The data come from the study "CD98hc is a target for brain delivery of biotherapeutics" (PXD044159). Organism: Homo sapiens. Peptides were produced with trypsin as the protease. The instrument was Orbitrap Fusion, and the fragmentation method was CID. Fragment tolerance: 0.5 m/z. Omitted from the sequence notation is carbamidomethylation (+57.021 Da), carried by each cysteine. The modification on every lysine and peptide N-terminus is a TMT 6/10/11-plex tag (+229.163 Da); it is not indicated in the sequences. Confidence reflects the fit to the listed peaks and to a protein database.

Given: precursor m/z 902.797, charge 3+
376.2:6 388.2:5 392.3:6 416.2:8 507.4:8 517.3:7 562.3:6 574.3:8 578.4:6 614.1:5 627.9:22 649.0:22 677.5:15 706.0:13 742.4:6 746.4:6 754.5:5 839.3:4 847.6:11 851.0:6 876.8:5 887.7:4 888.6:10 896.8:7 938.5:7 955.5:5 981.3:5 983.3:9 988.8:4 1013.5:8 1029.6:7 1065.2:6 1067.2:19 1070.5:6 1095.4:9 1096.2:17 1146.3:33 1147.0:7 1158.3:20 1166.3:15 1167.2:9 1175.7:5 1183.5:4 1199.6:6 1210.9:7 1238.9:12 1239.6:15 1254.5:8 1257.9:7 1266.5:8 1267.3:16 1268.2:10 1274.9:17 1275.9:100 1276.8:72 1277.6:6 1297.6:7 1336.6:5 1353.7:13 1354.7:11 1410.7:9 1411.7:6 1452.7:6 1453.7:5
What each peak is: none made
Interpretation: no confident match
Observed mass: 2705.369 Da